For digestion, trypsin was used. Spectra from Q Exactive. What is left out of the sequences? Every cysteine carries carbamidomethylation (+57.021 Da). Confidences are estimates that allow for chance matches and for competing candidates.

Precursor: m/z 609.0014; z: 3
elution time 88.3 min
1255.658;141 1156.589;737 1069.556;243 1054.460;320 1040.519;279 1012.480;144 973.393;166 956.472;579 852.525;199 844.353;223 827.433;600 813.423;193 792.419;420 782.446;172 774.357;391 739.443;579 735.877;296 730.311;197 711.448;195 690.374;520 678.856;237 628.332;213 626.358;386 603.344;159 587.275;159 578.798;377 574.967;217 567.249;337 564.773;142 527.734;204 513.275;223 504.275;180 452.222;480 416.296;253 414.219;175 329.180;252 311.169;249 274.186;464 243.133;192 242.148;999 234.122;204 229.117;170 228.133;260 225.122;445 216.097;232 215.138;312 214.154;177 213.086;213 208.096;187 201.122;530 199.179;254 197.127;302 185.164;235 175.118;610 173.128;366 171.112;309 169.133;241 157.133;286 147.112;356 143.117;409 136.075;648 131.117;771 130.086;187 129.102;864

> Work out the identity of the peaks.
175.118 y1+ | 274.186 y2+ | 504.275 y4+ | 603.344 y5+ | 690.374 y6+ | 827.433 y7+ | 414.219 y7++ | 956.472 y8+ | 1069.556 y9+ | 1156.589 y10+ | 578.798 y10++ | 1255.658 y11+ | 628.332 y11++ | 678.856 y12++ | 735.877 y13++ | 792.419 y14++ | 242.148 b2+ | 225.122 b2-NH3+ | 214.154 a2+ | 311.169 int LNT-H2O | 329.180 int LNT

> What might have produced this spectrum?
1. LQLNTVSIEHSVTEVR (99%)

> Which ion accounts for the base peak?
The peak at m/z 242.148 is b2+: the first 2 residues (LQ), charge 1+.

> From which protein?
Tripartite motif containing 16 (trim16, A0A671XPR1), residues 258 to 273.

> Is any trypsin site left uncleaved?
No site was missed.